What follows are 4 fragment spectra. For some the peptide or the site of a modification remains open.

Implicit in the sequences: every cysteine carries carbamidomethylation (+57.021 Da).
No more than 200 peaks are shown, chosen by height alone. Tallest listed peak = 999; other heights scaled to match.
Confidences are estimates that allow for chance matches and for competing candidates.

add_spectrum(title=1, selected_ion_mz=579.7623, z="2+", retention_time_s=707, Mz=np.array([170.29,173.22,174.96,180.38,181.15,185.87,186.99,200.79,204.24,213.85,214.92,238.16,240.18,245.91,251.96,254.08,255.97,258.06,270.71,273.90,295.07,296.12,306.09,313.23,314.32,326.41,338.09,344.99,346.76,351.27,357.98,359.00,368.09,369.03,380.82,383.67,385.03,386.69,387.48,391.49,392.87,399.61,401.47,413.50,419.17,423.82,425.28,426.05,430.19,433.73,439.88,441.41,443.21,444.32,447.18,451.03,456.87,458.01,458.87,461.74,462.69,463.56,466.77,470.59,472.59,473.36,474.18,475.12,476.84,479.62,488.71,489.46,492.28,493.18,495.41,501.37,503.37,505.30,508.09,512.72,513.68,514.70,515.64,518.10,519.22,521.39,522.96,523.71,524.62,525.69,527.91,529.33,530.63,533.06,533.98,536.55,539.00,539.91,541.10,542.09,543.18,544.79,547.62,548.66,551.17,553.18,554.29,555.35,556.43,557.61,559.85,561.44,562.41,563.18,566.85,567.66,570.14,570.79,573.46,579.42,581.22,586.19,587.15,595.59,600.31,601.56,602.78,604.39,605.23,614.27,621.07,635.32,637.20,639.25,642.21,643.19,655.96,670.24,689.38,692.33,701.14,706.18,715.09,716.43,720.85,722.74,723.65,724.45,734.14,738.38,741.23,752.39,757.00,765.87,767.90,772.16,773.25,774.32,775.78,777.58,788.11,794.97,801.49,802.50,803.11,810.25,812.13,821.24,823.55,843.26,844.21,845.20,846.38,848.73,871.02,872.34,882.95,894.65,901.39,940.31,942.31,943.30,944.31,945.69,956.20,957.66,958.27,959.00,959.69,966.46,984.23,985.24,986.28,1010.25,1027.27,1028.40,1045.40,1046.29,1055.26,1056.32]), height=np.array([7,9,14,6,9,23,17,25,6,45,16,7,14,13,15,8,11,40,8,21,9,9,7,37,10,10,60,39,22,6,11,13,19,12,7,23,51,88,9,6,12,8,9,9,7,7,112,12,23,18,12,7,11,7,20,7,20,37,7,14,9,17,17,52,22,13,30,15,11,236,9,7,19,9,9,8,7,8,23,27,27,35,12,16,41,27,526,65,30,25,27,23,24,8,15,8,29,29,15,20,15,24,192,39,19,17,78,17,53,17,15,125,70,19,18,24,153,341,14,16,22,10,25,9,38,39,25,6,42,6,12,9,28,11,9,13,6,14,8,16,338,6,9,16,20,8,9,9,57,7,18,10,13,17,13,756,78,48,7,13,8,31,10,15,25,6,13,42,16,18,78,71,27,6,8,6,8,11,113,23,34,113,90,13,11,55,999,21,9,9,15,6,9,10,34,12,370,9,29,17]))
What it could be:
  ISGEAM[+31.9898]EAYR, about even
Matched peaks: b3 = 258.06; y2 = 338.09; y6 2+ = 386.69; b5 = 458.01; b5 isotope = 458.87; y8 2+ = 479.62; y9 2+ = 522.96; parent-H2O 2+ = 570.79; y5 = 701.14; y6 = 772.16; y6 isotope = 773.25; b8 = 821.24; y7 = 901.39; y8-H2O = 940.31; y8 = 958.27; y9-H2O = 1027.27; y9-H2O isotope = 1028.40; y9 = 1045.40; y9 isotope = 1046.29

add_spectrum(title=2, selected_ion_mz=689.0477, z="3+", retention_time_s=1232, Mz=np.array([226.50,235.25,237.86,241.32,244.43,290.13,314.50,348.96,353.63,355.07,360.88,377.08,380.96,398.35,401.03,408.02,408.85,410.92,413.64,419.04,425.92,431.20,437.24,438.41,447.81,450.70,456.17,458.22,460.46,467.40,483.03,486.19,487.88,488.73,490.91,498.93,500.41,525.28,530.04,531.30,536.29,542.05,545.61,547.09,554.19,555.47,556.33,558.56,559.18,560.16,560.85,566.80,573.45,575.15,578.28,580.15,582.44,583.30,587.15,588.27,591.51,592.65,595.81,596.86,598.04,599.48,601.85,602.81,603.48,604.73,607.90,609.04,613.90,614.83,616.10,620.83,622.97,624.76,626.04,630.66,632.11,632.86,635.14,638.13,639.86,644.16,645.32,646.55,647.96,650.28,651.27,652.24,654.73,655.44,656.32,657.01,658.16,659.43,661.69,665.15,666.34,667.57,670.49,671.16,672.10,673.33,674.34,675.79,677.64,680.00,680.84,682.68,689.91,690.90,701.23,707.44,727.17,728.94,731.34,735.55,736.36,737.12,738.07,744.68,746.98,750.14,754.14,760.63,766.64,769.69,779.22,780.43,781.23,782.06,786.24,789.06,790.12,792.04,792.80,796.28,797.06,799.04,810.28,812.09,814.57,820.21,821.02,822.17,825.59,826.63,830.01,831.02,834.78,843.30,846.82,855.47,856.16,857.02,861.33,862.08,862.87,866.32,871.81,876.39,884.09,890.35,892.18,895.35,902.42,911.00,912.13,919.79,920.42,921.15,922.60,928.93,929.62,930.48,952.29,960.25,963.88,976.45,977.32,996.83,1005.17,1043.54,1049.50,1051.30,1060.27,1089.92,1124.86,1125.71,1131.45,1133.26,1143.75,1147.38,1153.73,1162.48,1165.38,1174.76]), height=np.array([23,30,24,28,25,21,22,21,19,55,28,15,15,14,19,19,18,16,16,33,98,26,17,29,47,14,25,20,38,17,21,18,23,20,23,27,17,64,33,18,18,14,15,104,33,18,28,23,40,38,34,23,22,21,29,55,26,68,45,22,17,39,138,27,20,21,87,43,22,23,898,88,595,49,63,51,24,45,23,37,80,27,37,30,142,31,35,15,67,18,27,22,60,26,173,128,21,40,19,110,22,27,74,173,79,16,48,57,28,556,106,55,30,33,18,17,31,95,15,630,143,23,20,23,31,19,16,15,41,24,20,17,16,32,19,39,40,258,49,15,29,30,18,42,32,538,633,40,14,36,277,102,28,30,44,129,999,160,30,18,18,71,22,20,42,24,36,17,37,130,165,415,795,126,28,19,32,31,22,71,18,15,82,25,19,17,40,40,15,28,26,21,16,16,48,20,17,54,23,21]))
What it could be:
  VRPQQALQAGLIDELAADR with an M+1 precursor, highly likely
Mods: none
Theoretical neutral mass: 2063.1124 Da
Matched intensity: 16%
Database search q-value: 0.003
Matched peaks: y3 = 360.88; y6-NH3 = 657.01; y6-NH3 isotope = 658.16; b6 = 680.00; b6 isotope = 680.84; y7 = 789.06; y15 2+ = 792.04; y16 2+ = 856.16; b8 = 921.15; b11 = 1162.48

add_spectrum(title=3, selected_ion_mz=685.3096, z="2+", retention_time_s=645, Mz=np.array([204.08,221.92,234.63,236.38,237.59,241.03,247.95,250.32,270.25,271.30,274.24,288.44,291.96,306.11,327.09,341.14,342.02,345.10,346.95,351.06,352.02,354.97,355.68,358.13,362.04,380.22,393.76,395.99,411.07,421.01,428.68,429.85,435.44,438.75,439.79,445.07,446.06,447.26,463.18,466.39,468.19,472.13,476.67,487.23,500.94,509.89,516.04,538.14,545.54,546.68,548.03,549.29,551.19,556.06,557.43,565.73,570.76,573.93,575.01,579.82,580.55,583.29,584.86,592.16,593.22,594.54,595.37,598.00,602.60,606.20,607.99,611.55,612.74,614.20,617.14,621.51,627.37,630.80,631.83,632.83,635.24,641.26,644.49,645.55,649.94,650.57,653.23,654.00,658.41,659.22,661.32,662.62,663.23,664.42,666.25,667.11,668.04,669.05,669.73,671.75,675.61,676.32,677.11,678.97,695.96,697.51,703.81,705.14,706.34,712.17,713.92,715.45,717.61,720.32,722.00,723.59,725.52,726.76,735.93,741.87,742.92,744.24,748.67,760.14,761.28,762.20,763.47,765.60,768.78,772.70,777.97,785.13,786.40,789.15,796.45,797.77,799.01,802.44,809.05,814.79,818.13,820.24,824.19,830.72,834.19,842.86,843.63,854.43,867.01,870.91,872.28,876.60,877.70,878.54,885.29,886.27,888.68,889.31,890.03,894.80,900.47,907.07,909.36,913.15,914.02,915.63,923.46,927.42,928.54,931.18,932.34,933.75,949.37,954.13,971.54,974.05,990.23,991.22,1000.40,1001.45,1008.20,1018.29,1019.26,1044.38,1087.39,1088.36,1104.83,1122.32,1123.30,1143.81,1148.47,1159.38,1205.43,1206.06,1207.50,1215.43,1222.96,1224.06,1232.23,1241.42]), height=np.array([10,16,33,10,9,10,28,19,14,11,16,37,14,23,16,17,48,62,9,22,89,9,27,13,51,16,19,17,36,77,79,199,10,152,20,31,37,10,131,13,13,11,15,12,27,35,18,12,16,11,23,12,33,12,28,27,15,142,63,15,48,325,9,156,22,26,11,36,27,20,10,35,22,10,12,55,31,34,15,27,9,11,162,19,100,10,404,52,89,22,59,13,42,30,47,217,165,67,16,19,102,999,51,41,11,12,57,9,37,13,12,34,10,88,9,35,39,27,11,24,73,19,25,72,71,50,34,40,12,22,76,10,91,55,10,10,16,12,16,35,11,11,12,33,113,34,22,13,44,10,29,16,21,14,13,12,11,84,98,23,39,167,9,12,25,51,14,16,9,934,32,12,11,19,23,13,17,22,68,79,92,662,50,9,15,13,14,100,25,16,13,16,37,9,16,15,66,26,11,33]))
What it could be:
  FGM[+31.9898]APNQETNTK, highly likely
Mods: dioxidation on M3
Theoretical neutral mass: 1368.5980 Da
Error: +4.9 ppm
Matched intensity: 39%
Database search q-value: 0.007
Matched peaks: y2 = 247.95; y3 = 362.04; a4 = 411.07; b4-H2O = 421.01; b4 = 438.75; b4 isotope = 439.79; y4-H2O = 445.07; y4-NH3 = 446.06; y4 = 463.18; y10 2+ = 583.29; y5 = 592.16; y5 isotope = 593.22; b6 = 649.94; parent-H2O 2+ = 676.32; y6 = 720.32; b7-H2O = 760.14; y7 = 834.19; b8-H2O = 889.31; b8-NH3 = 890.03; b8 = 907.07; y8 = 931.18; y8 isotope = 932.34; b9-NH3 = 991.22; b9 = 1008.20; b10 = 1122.32; b10 isotope = 1123.30

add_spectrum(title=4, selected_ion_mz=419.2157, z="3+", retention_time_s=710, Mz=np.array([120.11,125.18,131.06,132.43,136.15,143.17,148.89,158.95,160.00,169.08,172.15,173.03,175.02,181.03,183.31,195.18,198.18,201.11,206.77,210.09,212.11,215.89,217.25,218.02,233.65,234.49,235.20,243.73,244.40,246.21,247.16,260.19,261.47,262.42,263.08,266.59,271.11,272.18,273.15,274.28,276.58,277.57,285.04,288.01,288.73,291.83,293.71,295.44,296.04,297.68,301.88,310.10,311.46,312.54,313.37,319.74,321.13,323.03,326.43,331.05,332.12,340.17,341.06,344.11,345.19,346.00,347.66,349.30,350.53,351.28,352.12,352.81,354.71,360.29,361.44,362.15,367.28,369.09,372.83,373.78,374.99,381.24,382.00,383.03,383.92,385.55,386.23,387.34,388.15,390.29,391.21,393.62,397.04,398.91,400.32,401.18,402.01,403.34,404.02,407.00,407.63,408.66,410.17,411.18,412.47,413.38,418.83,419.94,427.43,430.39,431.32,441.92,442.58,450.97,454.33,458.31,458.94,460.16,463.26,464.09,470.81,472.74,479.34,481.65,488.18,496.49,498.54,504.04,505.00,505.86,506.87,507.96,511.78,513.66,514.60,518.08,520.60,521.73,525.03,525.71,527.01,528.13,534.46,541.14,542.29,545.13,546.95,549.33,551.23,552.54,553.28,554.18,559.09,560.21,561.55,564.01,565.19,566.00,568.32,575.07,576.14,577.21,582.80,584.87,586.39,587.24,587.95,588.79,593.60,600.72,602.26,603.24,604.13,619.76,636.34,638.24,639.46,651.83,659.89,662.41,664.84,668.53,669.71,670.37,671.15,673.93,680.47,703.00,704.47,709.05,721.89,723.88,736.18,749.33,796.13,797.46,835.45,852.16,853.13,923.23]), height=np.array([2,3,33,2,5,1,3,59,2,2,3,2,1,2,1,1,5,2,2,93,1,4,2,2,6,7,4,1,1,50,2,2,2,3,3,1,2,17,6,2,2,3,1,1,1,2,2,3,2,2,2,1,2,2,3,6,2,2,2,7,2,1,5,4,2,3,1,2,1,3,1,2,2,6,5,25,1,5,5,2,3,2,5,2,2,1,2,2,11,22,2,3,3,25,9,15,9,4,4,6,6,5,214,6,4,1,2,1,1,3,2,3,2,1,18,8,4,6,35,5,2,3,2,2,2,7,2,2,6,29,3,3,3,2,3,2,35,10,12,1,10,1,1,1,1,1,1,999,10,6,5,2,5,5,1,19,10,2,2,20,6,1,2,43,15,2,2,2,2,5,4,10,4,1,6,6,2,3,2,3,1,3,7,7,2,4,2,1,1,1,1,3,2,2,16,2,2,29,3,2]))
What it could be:
  SAGN[+0.9840]EPIPKDAR, highly likely
Mods: deamidation on N4
Theoretical neutral mass: 1254.6204 Da
Error: +3.8 ppm
Matched intensity: 55%
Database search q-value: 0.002
Matched peaks: a2 = 131.06; b2 = 158.95; y2 = 246.21; y7 2+ = 398.91; y8 2+ = 463.26; b10 2+ = 505.86; y9 2+ = 520.60; y10 2+ = 549.33; y11 2+ = 584.87

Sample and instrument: Proteins were proteolysed with trypsin. Mass spectrometer LTQ Orbitrap, fragmentation CID. Fragment masses are of low resolution, good to about 0.5 m/z.